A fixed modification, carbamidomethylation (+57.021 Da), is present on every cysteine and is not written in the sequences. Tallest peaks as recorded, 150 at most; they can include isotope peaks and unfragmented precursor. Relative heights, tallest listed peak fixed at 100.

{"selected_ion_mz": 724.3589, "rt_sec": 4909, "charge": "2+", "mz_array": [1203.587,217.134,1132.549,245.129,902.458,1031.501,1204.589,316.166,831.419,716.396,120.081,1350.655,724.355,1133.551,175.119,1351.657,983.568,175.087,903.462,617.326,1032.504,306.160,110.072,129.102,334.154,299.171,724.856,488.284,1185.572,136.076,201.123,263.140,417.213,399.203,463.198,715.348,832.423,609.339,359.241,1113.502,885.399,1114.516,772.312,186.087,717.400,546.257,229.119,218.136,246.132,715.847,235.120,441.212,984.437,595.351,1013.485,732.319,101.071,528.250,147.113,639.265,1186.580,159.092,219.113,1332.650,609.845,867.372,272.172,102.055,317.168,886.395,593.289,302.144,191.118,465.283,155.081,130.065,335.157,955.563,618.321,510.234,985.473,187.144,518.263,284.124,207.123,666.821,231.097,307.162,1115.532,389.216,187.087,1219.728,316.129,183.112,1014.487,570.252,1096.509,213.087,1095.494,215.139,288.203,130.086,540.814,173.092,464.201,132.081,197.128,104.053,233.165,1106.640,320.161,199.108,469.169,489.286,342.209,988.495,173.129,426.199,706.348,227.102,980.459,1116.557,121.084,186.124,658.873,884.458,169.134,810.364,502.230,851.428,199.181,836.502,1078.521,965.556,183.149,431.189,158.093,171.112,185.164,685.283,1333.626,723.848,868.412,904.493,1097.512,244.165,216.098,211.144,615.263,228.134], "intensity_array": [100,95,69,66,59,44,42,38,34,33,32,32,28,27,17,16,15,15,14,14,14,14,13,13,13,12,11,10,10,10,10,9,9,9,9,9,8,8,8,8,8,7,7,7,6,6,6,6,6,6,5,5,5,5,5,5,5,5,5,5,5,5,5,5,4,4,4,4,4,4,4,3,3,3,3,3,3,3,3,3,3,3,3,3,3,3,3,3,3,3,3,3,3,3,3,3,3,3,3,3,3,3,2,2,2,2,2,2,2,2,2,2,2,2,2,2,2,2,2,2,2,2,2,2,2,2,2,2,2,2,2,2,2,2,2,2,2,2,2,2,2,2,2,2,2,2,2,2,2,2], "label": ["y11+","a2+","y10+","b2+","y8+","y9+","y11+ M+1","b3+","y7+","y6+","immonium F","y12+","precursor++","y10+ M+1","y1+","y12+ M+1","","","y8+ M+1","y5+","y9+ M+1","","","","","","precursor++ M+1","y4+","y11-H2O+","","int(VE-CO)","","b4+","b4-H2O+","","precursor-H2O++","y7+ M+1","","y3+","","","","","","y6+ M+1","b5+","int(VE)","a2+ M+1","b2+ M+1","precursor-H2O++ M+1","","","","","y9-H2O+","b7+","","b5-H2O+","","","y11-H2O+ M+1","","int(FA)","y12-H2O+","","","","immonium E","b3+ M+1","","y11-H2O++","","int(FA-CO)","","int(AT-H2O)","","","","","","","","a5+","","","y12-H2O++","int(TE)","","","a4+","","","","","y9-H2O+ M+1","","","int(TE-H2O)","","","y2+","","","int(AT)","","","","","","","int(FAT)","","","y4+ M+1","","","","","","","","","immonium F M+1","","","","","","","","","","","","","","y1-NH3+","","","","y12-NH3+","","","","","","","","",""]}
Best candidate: PFATEADVEEALR
Match probability: 99%
Chemical formula: C63H98N16O23; Theoretical neutral mass: 1446.6991 Da; Precursor error: +2.9 ppm; Cleavages seen: 12 of 12; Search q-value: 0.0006; Protein match: DNA replication licensing factor MCM5 (MCM5, P33992); Taxon: Homo sapiens; Neutral mass: 1446.703 Da; Order not fixed by the main ion series: none

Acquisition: Taxonomy: Homo sapiens. Digestion: trypsin. These are HCD spectra acquired on Q Exactive HF.